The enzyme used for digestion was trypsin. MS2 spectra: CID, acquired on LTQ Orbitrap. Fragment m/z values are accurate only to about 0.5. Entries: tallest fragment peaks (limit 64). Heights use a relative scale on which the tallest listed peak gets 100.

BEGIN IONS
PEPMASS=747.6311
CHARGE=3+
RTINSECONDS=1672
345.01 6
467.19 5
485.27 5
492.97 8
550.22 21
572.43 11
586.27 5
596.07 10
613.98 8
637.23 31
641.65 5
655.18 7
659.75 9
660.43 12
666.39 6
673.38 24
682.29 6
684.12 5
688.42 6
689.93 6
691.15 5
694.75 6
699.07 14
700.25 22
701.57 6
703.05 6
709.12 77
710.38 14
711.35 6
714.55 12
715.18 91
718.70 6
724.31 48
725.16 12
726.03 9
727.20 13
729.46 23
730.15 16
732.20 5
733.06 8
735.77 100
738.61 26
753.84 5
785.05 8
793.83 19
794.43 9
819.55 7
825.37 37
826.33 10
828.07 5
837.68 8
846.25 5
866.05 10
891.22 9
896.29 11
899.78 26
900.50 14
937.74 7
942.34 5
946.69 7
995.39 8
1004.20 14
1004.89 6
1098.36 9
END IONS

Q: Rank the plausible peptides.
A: AGFS[Phospho]PDSSKADSDATSSGGSDSK
Estimated probability: 0.99

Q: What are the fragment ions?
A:
550.22	y6
572.43	b11++
637.23	y7
655.18	b6
659.75	b14-H3PO4++
673.38	b13++
700.25	b14-NH3++ or b14-H2O++
709.12	b14++
710.38	b15-H3PO4++
715.18	parent-H3PO4+++
724.31	y8
725.16	y8 isotope
753.84	b16-H3PO4++
793.83	y17++ or b16-H2O++
825.37	y9
826.33	y9 isotope
846.25	b17++
866.05	b18-H2O++
896.29	y10
899.78	y19++
995.39	b21-H2O++
1098.36	y12

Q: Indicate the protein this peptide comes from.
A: Mediator of RNA polymerase II transcription subunit 26 (Med26, Q7TN02), residues 358 to 380.

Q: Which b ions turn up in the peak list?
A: b6, b11, b13, b14 and b17.